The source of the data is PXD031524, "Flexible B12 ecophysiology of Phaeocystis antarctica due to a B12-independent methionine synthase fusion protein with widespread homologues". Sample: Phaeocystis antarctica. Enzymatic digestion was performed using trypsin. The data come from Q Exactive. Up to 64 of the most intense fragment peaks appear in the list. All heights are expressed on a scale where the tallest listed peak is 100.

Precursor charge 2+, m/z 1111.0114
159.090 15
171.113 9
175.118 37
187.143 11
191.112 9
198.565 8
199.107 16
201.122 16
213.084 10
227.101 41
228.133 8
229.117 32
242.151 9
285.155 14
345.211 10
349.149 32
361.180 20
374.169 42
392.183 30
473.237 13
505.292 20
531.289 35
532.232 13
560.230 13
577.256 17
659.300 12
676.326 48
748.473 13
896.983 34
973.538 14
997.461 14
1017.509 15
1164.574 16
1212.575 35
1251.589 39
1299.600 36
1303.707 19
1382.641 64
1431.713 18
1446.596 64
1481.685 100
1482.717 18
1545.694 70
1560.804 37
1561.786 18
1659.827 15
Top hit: DLYANVVM(ox)SGGTTMYAGIADR
ID confidence: 0.90
Other contenders: none
Mods: oxidation on M8 | Chemical formula: C94H149N25O33S2 | Monoisotopic mass: 2220.0191 Da | Explained intensity: 43% | Bonds covered: 10 of 20 | Protein: Actin (PANT1444_LOCUS18605, A0A6T7U5C1) | Residues: 293-313 | Organism: Phaeocystis antarctica | Residues the ladder does not order: D1-L2, A4-N5, V7-M8, G10-T12, T13-A16, G17-I18, A19-D20
Interpreted peaks:
ion	m/z
y1 +R	175.118
y3 +AD	361.180
y5 +GI	531.289
y9	997.461
y12 +GGT	1212.575
y13 +S	1299.600
y15 +VM(ox)	1545.694
b2 +DL	229.117
b3 +Y	392.183
b5 +AN	577.256
b6 +V	676.326
b3-H2O	374.169
b5-NH3	560.230
b6-NH3	659.300
a2	201.122
int(AGI)	242.151
int(ANV)	285.155
int(YAN)	349.149